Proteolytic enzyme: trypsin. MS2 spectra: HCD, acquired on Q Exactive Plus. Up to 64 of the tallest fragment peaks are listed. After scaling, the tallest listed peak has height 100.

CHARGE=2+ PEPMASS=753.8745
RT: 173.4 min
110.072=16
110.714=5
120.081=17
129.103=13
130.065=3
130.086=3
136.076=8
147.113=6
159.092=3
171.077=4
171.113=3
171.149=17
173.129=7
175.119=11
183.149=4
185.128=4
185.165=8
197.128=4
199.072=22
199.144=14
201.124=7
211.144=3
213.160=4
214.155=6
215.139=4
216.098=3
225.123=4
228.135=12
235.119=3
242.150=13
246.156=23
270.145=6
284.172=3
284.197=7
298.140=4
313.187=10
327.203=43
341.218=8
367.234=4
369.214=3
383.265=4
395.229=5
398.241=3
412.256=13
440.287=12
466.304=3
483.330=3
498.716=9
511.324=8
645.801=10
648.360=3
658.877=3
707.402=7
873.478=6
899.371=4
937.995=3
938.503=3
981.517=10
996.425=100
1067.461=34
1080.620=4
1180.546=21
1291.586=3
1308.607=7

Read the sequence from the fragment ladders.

A precursor at m/z 753.8745 with charge 2+ means a neutral mass of 1505.734 Da.

The y ions, taken from the C-terminus, build up from water plus a proton (19.018):
y1 175.119: +156.101 = R
y2 246.156: +71.037 = A
y? 899.371: +653.215 = a stretch that the mass alone does not identify
y? 996.425: +97.054 = P
y? 1067.461: +71.036 = A
y? 1180.546: +113.085 = L/I
y? 1308.607: +128.061 = Q
From the last y ion up to MH+: 198.13 = possibly V + V

b series read N-terminus first; origin at a proton (1.007):
b2 199.144: +198.137 = possibly V + V
b3 327.203: +128.059 = Q
b4 440.287: +113.084 = L/I
b5 511.324: +71.037 = A

Combined: <gap 198.137>QLAP<gap 653.215>AR. These steps give only the mass of each gap. Any L could be I.

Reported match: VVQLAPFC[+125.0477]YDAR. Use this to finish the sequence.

VV weighs 198.137, for the gap of 198.137.
FC[+125.0477]YD weighs 653.216, for the gap of 653.215.
Calculated mass 1505.734 Da; observed 1505.734 Da.

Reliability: very strong, 99%
Matched peaks: 175.119 -> y1, 246.156 -> y2, 899.371 -> y6, 996.425 -> y7, 498.716 -> y7^2, 1067.461 -> y8, 1180.546 -> y9, 1308.607 -> y10, 199.144 -> b2, 327.203 -> b3, 440.287 -> b4, 511.324 -> b5, 1291.586 -> y10-NH3, 645.801 -> y10-H2O^2, 171.149 -> a2, 483.330 -> a5, 185.128 -> int LA, 214.155 -> int QL-CO, 228.135 -> int VQ, 242.150 -> int QL, 313.187 -> int QLA, 341.218 -> int VQL, 412.256 -> int VQLA, 120.081 -> imm F, 136.076 -> imm Y